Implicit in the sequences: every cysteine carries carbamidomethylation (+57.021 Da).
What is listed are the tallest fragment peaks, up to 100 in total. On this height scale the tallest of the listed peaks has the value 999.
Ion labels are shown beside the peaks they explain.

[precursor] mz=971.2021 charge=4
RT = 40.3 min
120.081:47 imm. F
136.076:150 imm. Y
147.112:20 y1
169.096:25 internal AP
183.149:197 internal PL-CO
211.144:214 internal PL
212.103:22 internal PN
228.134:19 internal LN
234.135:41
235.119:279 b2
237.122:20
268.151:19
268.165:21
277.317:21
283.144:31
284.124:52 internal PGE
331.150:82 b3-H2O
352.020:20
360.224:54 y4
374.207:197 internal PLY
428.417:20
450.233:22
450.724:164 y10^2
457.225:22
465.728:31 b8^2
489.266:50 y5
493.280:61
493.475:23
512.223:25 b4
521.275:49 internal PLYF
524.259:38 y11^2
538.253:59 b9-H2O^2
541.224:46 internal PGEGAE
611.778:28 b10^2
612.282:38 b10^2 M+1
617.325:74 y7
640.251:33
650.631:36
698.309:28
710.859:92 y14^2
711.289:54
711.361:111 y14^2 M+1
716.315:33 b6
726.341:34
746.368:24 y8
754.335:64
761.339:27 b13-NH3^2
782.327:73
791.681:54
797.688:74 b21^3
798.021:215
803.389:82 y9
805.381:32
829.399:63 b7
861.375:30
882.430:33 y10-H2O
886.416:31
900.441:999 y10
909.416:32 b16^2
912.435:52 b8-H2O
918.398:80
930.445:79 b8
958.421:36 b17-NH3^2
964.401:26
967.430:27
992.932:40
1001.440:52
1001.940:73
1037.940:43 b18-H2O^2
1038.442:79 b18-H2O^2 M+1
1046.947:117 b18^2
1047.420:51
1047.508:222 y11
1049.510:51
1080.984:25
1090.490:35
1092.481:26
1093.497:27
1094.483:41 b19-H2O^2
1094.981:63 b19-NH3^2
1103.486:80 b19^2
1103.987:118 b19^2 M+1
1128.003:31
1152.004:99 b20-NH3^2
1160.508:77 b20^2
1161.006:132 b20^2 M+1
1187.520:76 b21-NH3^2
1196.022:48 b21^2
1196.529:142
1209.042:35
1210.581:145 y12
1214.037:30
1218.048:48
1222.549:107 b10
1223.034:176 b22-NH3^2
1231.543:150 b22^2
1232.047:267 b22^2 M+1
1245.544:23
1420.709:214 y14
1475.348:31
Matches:
1. HPNYGFITYETSQAAHDCLNAAPLYFPGEGAEGGVK	high
Chemical formula: C174H249N45O55S | Precursor mass error: +0.0 ppm | Neutral mass: 3880.779 Da | Order not fixed by the main ion series: H1-P2, N3-Y4, G5-F6, Y9-E10, T11-H16, D17-C18, P23-L24, G30-A31, G33-V35

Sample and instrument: Peptides were generated by digestion with trypsin. The peptides were measured on Orbitrap Fusion.